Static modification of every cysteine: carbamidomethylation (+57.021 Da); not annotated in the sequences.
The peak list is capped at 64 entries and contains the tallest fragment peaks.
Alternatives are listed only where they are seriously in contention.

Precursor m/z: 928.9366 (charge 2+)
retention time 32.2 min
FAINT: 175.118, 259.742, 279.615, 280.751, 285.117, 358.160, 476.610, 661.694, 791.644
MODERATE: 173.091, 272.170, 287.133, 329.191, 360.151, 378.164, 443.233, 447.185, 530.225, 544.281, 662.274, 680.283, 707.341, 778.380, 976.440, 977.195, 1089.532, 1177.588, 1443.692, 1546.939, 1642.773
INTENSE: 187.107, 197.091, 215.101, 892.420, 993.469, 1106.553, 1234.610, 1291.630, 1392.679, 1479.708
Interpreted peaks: 175.118 is y1, 272.170 is y2, 329.191 is y3, 443.233 is y4, 544.281 is y5, 707.341 is y6, 778.380 is y7, 892.420 is y8, 993.469 is y9, 1106.553 is y10, 1177.588 is y11, 1234.610 is y12, 1291.630 is y13, 1392.679 is y14, 1479.708 is y15, 1642.773 is y16, 215.101 is b2, 378.164 is b3, 680.283 is b7, 976.440 is y9-NH3, 1089.532 is y10-NH3, 197.091 is b2-H2O, 360.151 is b3-H2O, 447.185 is b4-H2O, 662.274 is b7-H2O, 187.107 is a2, 287.133 is TNA internal
Match: [+42.0106]-TAYSTGGAITNAYTNGPR 0.80
Precursor neutral mass: 1855.859 Da

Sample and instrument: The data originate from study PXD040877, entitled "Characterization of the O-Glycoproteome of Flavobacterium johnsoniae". Material from Flavobacterium johnsoniae UW101 was analysed. Recorded for this sample: strain: UW101; material: soluble fraction; extract: SDS-PAGE gel bands, trypsin digest. For digestion, trypsin was used. Acquisition instrument: Orbitrap Fusion Lumos.